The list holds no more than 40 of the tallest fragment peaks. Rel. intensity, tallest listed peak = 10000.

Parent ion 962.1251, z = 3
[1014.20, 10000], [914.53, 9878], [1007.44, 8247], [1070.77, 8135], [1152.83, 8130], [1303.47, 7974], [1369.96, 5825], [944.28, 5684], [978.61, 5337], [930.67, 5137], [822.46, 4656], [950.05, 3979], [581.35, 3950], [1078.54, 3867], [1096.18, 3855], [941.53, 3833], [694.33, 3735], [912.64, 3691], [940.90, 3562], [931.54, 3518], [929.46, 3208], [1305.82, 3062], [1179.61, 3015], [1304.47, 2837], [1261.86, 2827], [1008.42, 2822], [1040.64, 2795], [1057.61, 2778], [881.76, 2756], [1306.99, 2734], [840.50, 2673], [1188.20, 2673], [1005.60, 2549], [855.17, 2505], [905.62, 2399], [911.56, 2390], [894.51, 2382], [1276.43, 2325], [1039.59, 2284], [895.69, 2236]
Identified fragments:
ion	m/z
y5	581.35
y6 +L	694.33
y7 +Q	822.46
y9 +GQ	1007.44
y10 +A	1078.54
y11 +T	1179.61
y17++	914.53
y18++ +A	950.05
y19++ +G	978.61
y20++ +A	1014.20
y21++ +L	1070.77
b9	929.46
b11 +GA	1057.61
b22++	1096.18
b23++ +L	1152.83
b24++ +A	1188.20
b27++ +M(ox)DT	1369.96
y17-H2O++	905.62
b8-H2O	840.50
b9-H2O	911.56
b11-H2O	1039.59
b11-NH3	1040.64
b19-H2O++	930.67
b25++ or b13	1261.86
y9 13C	1008.42
Top candidate: TTLSDNLLAGAGM(ox)ISDETAGQQLAM(ox)DTK
Posterior probability: 90%
Other possibilities: -
PTMs: oxidation on M13 and oxidation on M25
Precursor error: +2.0 ppm
Backbone bonds with an ion: 13 of 27
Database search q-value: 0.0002
Source protein: Elongation factor 2 (fusA, A0A558GC71)
Organism: Haloferax volcanii
Neutral mass: 2883.353 Da
Order not shown by the fragments: T1-L7, G12-E17, G20-Q21, M25-T27

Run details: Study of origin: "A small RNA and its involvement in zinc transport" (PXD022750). The sample derives from Haloferax volcanii. Sample conditions: strain: H66; genotype: wild type; material: cells; extract: cytosolic fraction; medium: Hv-Ca medium with uracil; time: exponential phase (OD650 0.6-0.74). The digestion used trypsin. Mass spectrometer: LTQ Orbitrap Velos. Fragmentation method: CID. Low-resolution MS/MS; allow 0.5 m/z on fragment masses.